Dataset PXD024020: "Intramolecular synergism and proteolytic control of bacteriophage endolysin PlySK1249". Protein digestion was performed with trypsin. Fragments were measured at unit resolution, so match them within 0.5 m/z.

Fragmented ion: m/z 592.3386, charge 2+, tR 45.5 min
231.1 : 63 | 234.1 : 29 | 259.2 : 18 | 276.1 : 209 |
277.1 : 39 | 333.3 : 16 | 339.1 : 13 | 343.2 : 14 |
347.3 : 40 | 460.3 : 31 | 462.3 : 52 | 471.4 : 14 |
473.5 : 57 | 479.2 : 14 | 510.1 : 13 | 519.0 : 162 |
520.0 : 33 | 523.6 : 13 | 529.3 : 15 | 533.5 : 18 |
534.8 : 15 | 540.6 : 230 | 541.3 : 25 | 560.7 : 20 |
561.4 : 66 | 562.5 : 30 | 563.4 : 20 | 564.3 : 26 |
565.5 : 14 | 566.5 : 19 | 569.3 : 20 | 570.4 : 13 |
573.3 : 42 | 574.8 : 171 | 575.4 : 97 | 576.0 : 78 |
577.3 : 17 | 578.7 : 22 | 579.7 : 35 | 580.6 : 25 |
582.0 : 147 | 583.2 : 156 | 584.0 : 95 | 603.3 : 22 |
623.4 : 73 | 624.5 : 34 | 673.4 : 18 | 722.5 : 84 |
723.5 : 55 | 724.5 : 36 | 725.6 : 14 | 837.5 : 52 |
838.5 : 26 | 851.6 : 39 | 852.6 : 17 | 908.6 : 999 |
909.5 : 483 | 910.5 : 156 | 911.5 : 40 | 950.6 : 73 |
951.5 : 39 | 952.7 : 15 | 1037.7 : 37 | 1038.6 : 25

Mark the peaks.
| m/z | ion |
|---|---|
| 234.1 | y2 |
| 276.1 | b2 |
| 347.3 | y3 |
| 460.3 | y4 |
| 462.3 | b4 |
| 519.0 | y9 2+ |
| 561.4 | b5 |
| 562.5 | b5 iso1 |
| 583.2 | p-H2O 2+ |
| 623.4 | y5 |
| 624.5 | y5 iso1 |
| 722.5 | y6 |
| 837.5 | b7 |
| 838.5 | b7 iso1 |
| 851.6 | y7 |
| 852.6 | y7 iso1 |
| 908.6 | y8 |
| 909.5 | y8 iso1 |
| 950.6 | b8 |
| 951.5 | b8 iso1 |
| 1037.7 | b9 |
| 1038.6 | b9 iso1 |

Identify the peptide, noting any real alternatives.
FKGEVYILSK [confident, 99%]

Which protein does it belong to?
Elongation factor Tu (tuf, Q8E645, Streptococcus agalactiae), residues 309 to 318; it is shared, with other genes numbering 1.